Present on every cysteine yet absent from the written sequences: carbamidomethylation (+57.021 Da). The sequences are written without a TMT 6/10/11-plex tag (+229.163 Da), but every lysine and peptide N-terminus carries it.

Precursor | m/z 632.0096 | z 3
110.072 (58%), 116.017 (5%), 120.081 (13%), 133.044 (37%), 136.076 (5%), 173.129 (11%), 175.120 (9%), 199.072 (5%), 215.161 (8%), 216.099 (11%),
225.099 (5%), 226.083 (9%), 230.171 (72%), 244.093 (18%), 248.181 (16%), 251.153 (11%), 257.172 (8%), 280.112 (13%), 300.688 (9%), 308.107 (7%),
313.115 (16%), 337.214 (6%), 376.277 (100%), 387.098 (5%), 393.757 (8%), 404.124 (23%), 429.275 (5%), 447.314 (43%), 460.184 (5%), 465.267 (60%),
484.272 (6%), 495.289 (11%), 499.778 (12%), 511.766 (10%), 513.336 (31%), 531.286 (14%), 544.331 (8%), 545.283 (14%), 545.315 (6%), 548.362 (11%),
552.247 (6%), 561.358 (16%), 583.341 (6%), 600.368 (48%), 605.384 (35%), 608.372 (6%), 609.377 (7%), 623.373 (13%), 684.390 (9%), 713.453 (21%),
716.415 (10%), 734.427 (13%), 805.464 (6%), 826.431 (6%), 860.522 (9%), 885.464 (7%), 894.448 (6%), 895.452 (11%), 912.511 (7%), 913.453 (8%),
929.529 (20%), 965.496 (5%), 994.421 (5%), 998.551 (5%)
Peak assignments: y1 = 376.28; cleaved tag = 230.17; b6(2+) = 465.27; b3 = 600.37; y2 = 447.31; Imm-C(cam) = 133.04; y4 = 605.38; b6 = 929.53; b7(2+) = 545.28; y5 = 734.43; b2(2+) = 251.15; y3 = 548.36; y5-H2O = 716.42; b4-NH3 = 684.39; b3(2+) = 300.69; b3-NH3 = 583.34; y6 = 805.46; b2-NH3 = 484.27; y7 = 965.50; internal LDCA = 460.18
Leading candidate: RN[Deamidated]VTLDCAQ[Deamidated]GTAK
P(correct): 0.99
Mods: deamidation on N2 and deamidation on Q9
Elemental formula: C73[13C]8H138N20[15N]2O27S
Calculated monoisotopic mass: 1893.0032 Da
Bond coverage: 9 of 12
Precursor neutral mass: 1893.007 Da
Residues the ladder does not order: R1-N2, T4-D6

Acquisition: Material from Mus musculus was analysed. Conditions of this sample: strain: C57BL/6J; material: pancreatic islets.